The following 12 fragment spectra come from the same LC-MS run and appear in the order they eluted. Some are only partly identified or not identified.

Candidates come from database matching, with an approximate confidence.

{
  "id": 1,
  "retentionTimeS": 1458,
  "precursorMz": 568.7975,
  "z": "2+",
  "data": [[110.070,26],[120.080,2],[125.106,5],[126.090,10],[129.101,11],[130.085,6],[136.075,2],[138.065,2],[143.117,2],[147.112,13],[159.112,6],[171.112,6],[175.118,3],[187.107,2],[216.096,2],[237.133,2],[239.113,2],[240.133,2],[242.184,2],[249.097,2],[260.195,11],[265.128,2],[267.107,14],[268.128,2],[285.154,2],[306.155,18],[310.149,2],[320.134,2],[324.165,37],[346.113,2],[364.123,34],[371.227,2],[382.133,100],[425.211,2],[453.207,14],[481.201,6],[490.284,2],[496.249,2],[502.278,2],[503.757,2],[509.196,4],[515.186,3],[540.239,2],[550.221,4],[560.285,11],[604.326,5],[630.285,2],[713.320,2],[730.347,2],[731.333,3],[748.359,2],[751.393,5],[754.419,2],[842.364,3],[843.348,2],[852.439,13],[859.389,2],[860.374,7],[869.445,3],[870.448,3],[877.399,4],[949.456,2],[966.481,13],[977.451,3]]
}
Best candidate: [Acetyl]-KNTFNTEIK
Est. probability: 90%
Labelled peaks:
120.080	imm. F
129.101	y1-18
130.085	y1-17
143.117	a1
147.112	y1
171.112	b1
237.133	y4-17^2+
242.184	y2-18
260.195	y2
268.128	b2-17
285.154	b2
371.227	y3-18
490.284	y4
560.285	precursor-17^2+
604.326	y5
630.285	b5-17
730.347	b6-18
731.333	b6-17
748.359	b6
751.393	y6
852.439	y7
859.389	b7-18
860.374	b7-17
877.399	b7
949.456	y8-17
966.481	y8

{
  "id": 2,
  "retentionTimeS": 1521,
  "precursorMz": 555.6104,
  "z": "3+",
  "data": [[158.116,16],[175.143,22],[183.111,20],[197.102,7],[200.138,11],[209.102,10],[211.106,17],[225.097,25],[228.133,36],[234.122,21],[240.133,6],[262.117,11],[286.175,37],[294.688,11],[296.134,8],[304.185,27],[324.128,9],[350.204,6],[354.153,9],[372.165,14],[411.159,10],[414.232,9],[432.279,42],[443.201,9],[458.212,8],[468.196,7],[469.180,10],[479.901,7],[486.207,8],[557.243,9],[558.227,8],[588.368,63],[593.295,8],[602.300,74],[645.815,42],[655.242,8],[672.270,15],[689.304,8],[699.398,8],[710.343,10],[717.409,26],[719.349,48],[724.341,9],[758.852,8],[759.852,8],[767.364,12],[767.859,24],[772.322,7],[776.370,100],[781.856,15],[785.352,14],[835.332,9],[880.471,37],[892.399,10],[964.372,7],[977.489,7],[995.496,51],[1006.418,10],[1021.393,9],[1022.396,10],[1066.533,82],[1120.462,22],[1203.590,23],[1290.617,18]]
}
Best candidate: INFSHADYEGVKEK[Dimethyl]
Est. probability: 90%
Labelled peaks:
158.116	y1-17
175.143	y1
197.102	SH-28 internal
200.138	a2
209.102	HA internal
211.106	b2-17
225.097	SH internal
228.133	b2
234.122	NF-28 internal
262.117	NF internal
286.175	y2-18
294.688	y5^2+
296.134	SHA internal
304.185	y2
324.128	HAD internal
350.204	y6-18^2+
354.153	FSH-18 internal
372.165	FSH internal
411.159	SHAD internal
414.232	EGVK internal
432.279	y3
443.201	FSHA internal
479.901	y12^3+
486.207	NFSH internal
588.368	y5
593.295	y10-18^2+
602.300	y10^2+
645.815	y11^2+
699.398	y6-18
710.343	y12-18^2+
717.409	y6
719.349	y12^2+
767.364	y13-18^2+
767.859	y13-17^2+
776.370	y13^2+
785.352	b7
880.471	y7
977.489	y8-18
995.496	y8
1066.533	y9
1203.590	y10
1290.617	y11

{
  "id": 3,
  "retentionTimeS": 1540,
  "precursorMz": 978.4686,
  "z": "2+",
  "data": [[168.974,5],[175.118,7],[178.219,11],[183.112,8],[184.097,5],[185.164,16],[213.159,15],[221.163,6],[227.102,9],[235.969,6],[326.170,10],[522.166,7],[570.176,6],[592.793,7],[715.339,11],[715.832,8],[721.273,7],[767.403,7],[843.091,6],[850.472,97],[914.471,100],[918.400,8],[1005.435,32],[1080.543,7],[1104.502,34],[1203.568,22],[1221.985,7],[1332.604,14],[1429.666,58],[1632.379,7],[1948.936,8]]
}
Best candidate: IVEANPEVVSHNM[Dioxidation]ETVR
Est. probability: 85%
Labelled peaks:
175.118	y1
185.164	a2
213.159	b2
326.170	PEV internal
715.339	y12^2+
918.400	y7
1005.435	y8
1104.502	y9
1203.568	y10
1332.604	y11
1429.666	y12

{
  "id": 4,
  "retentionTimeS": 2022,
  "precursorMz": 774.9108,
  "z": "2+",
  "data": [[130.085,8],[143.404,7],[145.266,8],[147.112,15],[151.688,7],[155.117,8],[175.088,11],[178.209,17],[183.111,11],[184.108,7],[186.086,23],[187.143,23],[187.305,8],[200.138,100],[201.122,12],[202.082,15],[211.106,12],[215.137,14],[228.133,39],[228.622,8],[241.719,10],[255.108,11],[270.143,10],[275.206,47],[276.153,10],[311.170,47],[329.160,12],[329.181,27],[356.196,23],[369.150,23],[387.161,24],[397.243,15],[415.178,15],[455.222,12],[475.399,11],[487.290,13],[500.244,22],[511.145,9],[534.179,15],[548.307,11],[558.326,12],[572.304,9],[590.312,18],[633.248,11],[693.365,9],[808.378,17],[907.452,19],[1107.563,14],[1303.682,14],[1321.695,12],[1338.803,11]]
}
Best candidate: NITLSIVDEAW[Dioxidation]KK
Est. probability: 85%
Labelled peaks:
130.085	y1-17
147.112	y1
183.111	LS-18 internal
187.143	IT-28 internal
200.138	a2
201.122	LS internal
211.106	b2-17
215.137	IT internal
228.133	b2
275.206	y2
311.170	b3-18
329.181	b3
415.178	VDEA internal
534.179	DEAW[Dioxidation] internal
808.378	y6
907.452	y7
1107.563	y9
1303.682	y11-18
1321.695	y11

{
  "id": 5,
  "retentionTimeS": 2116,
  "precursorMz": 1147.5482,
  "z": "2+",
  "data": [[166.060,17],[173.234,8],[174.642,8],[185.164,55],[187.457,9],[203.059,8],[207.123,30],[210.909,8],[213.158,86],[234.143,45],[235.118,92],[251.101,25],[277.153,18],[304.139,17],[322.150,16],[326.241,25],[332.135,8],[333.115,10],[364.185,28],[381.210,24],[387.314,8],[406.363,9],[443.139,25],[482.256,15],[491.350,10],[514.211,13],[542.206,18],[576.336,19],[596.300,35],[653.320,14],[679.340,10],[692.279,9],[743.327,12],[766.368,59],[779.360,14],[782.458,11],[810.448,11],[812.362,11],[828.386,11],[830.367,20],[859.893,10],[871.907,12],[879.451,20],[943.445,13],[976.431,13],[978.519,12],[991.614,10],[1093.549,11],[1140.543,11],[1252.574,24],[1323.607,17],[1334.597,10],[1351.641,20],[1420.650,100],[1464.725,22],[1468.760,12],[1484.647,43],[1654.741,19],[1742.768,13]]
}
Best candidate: unknown

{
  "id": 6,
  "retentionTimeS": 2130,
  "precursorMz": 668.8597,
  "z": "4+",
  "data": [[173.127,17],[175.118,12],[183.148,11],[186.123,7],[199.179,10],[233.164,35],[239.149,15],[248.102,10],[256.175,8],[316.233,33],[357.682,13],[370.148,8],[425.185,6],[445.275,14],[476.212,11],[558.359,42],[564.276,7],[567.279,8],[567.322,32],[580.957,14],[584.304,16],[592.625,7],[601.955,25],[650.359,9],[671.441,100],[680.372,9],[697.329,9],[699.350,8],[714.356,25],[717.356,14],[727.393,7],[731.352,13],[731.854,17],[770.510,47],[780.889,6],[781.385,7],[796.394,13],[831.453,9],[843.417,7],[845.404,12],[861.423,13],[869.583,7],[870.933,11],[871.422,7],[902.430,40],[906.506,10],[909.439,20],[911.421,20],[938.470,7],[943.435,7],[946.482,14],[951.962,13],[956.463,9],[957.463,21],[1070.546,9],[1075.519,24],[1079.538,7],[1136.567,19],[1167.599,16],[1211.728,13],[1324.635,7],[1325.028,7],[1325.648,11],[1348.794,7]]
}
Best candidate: VRPVDM[Oxidation]FPQTHHVENVVLLELR[Dimethyl]
Est. probability: 80%
Labelled peaks:
186.123	y1-17
239.149	b2-17
256.175	b2
316.233	y2
357.682	b6^2+
445.275	y3
558.359	y4
567.322	b5
601.955	b15^3+
650.359	b6-64
671.441	y5
697.329	b6-17
714.356	b6
731.352	b12^2+
731.854	b12^2+ isotope
770.510	y6
780.889	b13^2+
781.385	b13^2+ isotope
843.417	b7-18
845.404	b14^2+
861.423	b7
869.583	y7
902.430	b15^2+
906.506	y15^2+
951.962	b16^2+
1211.728	y10
1324.635	b11
1325.648	b11 isotope
1348.794	y11

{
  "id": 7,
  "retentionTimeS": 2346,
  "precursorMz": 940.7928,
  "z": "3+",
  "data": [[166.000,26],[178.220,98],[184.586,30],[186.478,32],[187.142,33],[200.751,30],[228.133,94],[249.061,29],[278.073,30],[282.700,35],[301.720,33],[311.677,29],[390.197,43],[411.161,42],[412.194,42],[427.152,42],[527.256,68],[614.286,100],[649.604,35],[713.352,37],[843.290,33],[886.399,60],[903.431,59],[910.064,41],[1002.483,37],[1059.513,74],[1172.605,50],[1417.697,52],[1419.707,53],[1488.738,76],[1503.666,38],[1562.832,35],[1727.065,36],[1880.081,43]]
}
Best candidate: VQENNSVM[Oxidation]LSTLAGSTLGVW[Trp->Kynurenin]VSHGEGK
Est. probability: 40%
Labelled peaks:
228.133	b2
390.197	y4
411.161	SHGE internal
527.256	y5
614.286	y6
713.352	y7
886.399	y8-17
903.431	y8
1002.483	y9
1059.513	y10
1172.605	y11
1417.697	y14
1488.738	y15

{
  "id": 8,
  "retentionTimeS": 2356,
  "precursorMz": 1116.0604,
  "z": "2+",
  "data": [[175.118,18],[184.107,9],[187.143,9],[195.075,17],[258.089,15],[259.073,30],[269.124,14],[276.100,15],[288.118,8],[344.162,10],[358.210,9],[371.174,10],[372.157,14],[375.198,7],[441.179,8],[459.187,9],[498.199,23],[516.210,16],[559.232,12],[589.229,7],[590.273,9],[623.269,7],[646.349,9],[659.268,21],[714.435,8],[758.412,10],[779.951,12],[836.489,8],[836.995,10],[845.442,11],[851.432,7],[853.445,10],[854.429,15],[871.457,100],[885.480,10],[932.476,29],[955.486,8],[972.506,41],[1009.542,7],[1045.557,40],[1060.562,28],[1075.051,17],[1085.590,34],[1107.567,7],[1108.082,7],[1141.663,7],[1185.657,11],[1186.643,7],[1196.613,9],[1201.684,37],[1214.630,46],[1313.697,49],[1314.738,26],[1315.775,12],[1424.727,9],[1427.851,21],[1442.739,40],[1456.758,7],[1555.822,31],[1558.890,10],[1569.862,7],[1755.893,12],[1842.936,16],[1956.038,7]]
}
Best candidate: QM[Oxidation]LSGE[Methyl]LEVELTPQGTLAER
Est. probability: 90%
Labelled peaks:
175.118	y1
258.089	b2-18
259.073	b2-17
276.100	b2
288.118	SGE[Methyl] internal
371.174	b3-18
372.157	b3-17
375.198	y3
459.187	b4-17
516.210	b5-17
646.349	y6
659.268	b6-17
853.445	y8-18
854.429	y8-17
871.457	y8
955.486	y9-17
972.506	y9
1085.590	y10
1196.613	y11-18
1214.630	y11
1313.697	y12
1424.727	y13-18
1442.739	y13
1555.822	y14
1755.893	y16
1842.936	y17

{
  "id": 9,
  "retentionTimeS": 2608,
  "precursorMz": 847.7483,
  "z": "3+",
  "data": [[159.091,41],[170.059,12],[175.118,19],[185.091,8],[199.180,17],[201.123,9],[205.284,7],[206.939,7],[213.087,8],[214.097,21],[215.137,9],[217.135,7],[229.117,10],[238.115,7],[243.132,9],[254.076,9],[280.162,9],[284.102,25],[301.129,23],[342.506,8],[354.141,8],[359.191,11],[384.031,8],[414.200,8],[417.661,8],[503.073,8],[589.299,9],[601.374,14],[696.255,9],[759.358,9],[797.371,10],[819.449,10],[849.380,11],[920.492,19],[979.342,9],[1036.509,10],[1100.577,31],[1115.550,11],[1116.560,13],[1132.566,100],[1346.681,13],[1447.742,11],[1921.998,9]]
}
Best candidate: WNMIDSSFITTLPDTW[Dioxidation]AINKR
Est. probability: 40%
Labelled peaks:
159.091	imm. W
175.118	y1
185.091	PD-28 internal
201.123	ID-28 internal
213.087	PD internal
215.137	IT internal
229.117	ID internal
284.102	b2-17
301.129	b2
601.374	y5
819.449	y6
920.492	y7
1115.550	y9-17
1116.560	y9-17 isotope
1132.566	y9
1346.681	y11
1447.742	y12

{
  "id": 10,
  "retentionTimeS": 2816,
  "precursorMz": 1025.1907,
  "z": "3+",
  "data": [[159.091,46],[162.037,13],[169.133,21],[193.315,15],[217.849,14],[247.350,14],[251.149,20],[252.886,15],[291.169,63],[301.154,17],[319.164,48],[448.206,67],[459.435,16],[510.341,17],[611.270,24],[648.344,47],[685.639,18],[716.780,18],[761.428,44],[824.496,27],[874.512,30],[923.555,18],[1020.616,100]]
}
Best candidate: [Acetyl]-LYEYLEDDKLTWVDDIPVVNTHIIK
Est. probability: 35%
Labelled peaks:
159.091	imm. W
251.149	HI internal
291.169	a2
301.154	b2-18
319.164	b2
448.206	b3
510.341	y4
611.270	b4
648.344	PVVNTH internal
824.496	y7
1020.616	y9

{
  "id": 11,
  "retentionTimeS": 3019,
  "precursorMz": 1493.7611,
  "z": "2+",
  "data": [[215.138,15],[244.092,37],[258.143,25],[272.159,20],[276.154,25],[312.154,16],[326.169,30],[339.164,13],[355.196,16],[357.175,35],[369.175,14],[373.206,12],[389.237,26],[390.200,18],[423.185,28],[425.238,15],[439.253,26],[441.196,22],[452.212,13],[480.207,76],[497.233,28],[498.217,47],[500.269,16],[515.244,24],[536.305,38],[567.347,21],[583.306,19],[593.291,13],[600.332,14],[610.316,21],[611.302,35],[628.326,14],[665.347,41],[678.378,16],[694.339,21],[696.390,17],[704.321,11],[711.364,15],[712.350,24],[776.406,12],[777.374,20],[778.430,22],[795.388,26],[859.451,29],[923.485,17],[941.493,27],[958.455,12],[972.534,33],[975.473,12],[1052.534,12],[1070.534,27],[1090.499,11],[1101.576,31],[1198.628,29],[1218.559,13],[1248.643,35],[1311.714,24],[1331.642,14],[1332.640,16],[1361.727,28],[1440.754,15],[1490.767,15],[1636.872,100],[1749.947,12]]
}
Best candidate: QDLTGLTTYDQLPVELKEYIEFIEK isolated at M+1
Est. probability: 99%
Labelled peaks:
215.138	LT internal
244.092	b2
258.143	y2-18
272.159	LTG internal
276.154	y2
326.169	PVE internal
339.164	b3-18
357.175	b3
373.206	TGLT internal
389.237	y3
390.200	IEF internal
439.253	LPVE internal
441.196	b4-17
497.233	b5-18
498.217	b5-17
500.269	ELKE internal
515.244	b5
536.305	y4
567.347	PVELK internal
600.332	a6
610.316	b6-18
611.302	b6-17
628.326	b6
665.347	y5
696.390	PVELKE internal
711.364	b7-18
712.350	b7-17
778.430	y6
923.485	y7-18
941.493	y7
975.473	b9-18
1052.534	y8-18
1070.534	y8
1090.499	b10-18
1198.628	y9
1218.559	b11-18
1311.714	y10
1331.642	b12-18
1332.640	b12-18 isotope
1440.754	y11
1636.872	y13
1749.947	y14

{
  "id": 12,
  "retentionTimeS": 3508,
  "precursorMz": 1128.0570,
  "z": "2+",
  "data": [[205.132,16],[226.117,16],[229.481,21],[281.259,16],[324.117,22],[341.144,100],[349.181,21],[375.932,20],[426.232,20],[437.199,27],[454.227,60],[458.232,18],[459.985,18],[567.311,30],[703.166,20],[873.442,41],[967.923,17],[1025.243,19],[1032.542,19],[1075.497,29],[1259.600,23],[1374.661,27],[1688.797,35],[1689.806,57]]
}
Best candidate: [Delta:H(2)C(2)]-QADLISDINALSDIFYTSSR
Est. probability: 40%
Labelled peaks:
226.117	b2
324.117	b3-17
341.144	b3
349.181	y3
426.232	a4
437.199	b4-17
454.227	b4
567.311	b5
873.442	y7
1075.497	y9
1688.797	y15
1689.806	y15 isotope

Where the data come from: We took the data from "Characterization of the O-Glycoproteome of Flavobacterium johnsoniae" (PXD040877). The biological material was derived from Flavobacterium johnsoniae UW101. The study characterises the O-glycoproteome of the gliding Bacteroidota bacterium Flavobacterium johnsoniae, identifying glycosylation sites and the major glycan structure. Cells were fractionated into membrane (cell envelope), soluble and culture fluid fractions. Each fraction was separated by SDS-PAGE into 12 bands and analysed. Experimental condition: strain: UW101; material: soluble fraction; extract: SDS-PAGE gel bands, trypsin digest. Proteins were proteolysed with trypsin. MS/MS acquired on Orbitrap Fusion Lumos.